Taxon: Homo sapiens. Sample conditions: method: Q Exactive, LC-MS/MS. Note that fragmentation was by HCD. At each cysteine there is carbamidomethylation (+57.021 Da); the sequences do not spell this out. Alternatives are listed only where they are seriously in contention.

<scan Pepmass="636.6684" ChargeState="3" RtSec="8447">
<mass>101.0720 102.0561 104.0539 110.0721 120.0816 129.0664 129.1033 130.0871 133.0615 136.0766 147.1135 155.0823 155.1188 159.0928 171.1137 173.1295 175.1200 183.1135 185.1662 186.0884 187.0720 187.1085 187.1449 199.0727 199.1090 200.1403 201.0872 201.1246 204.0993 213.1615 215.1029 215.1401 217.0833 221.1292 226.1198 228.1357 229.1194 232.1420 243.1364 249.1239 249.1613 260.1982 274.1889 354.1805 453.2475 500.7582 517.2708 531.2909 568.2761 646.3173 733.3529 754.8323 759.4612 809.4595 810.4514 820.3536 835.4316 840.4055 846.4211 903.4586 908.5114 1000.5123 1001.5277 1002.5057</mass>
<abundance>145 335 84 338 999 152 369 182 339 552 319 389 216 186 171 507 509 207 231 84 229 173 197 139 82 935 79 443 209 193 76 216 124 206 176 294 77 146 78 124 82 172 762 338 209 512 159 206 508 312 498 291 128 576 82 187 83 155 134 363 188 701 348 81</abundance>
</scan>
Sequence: NLPGAQVDLPGLSEQDVR
Match confidence: very high
PTMs: none
Formula: C81H134N24O29
Peaks accounted for: 101.07 [imm Q], 102.06 [imm E], 175.12 [y1], 200.14 [a2], 226.12 [int(PGA)], 228.14 [b2], 274.19 [y2], 354.18 [int(PGAQ)], 453.25 [b5], 500.76 [y9++], 517.27 [y4], 568.28 [int(PGAQVD)], 646.32 [y5], 733.35 [y6], 903.46 [y8], 1000.51 [y9]